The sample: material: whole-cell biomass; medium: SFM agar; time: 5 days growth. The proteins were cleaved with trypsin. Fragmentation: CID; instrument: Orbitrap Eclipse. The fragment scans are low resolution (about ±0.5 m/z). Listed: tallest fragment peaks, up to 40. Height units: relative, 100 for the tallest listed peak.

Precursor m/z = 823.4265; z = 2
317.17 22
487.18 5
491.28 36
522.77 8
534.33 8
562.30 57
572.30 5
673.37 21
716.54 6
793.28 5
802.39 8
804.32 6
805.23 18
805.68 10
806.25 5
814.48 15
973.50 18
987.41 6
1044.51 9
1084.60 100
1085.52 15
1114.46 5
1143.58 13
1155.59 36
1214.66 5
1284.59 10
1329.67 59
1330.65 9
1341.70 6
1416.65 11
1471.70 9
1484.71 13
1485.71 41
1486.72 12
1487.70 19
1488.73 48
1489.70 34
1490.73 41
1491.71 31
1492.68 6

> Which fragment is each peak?
y3 = 317.17, b2 = 491.28, a3 = 534.33, b3 = 562.30, y7 = 673.37, b5 = 716.54, y8 = 802.39, p-H2O++ = 814.48, b8 = 973.50, y11 = 987.41, b9 = 1044.51, y12 = 1084.60, y12 isotope = 1085.52, b10 = 1143.58, y13 = 1155.59, b11 = 1214.66, y14 = 1284.59, b12 = 1329.67, b12 isotope = 1330.65, b14 = 1471.70

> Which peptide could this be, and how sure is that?
[TMTpro]-GEAPGGAEAVADAAR - 99%

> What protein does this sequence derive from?
Molybdopterin-guanine dinucleotide biosynthesis protein MobA (KY5_4123, A0A291QBQ7), residues 262 to 276.

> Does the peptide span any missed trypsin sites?
Missed cleavages: none.

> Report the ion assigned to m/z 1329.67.
The peak at m/z 1329.67 is the ion b12, which here means the first 12 residues (GEAPGGAEAVAD), charge 1+.